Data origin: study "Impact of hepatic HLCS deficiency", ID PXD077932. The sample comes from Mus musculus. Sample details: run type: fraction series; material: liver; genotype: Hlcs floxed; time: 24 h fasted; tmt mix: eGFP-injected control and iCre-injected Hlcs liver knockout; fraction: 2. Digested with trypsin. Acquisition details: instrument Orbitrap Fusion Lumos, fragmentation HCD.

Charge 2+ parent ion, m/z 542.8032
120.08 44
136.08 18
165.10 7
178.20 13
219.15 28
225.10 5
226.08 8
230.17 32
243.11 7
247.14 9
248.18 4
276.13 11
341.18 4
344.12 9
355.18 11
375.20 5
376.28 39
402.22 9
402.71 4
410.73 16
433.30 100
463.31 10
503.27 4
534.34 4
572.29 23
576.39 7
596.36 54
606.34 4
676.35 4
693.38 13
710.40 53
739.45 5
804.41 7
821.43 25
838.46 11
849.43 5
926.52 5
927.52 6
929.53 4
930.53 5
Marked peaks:
  433.30 y2
  596.36 y3
  710.40 y4
  120.08 immonium F
  376.28 y1
  230.17 whole tag
  219.15 a2
  821.43 y5-NH3
  136.08 immonium Y
  693.38 y4-NH3
  276.13 int(FQ)
  838.46 y5
  247.14 b2
  243.11 int(QN)
  375.20 b3
Match: VFQNYGK(tmt) (prob. 0.98)
Modifications: a TMT 6/10/11-plex tag on K7
Calculated monoisotopic mass: 1083.5916 Da
Precursor mass error: +0.2 ppm
Intensity explained: 71%
Cleavages seen: 5 of 6
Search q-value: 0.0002
From protein: Annexin A1 (Anxa1, P10107)
Protein positions: 236-242
Precursor neutral mass: 1083.592 Da
Residues the ladder does not order: V1-F2